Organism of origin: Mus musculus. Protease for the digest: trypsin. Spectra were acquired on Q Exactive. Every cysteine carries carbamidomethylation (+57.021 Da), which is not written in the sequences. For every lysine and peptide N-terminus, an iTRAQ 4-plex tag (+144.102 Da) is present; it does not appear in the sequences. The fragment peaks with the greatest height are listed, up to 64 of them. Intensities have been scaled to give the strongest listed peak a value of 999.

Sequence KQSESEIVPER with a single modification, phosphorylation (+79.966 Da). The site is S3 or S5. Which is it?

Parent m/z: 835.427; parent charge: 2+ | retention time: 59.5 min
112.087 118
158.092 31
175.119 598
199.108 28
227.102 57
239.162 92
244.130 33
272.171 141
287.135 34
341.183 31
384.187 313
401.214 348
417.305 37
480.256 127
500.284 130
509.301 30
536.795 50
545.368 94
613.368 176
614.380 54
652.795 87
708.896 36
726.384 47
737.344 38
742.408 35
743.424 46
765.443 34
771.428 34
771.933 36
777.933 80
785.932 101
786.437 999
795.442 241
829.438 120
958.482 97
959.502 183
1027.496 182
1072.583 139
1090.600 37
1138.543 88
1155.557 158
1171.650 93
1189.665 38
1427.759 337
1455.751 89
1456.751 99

KQS(ph)ESEIVPER, with S3 as the site. y7 at 829.438 and y8 at 958.482 can be matched with the modification on S3, but not with it on S5.

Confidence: 99%
Peak identities: 112.087: R-17 immonium; 158.092: y1-17; 175.119: y1; 199.108: internal PE-28; 227.102: internal PE; 287.135: y2-17; 384.187: y3-17; 401.214: y3; 417.305: b1; 480.256: b6-98(2+); 500.284: y4; 536.795: b7-98(2+); 545.368: b2; 613.368: y5; 614.380: b3-98; 742.408: y6; 743.424: b4-98; 786.437: parent-98(2+); 829.438: y7; 958.482: y8; 959.502: b6-98; 1027.496: y9-98; 1072.583: b7-98; 1155.557: y10-98; 1171.650: b8-98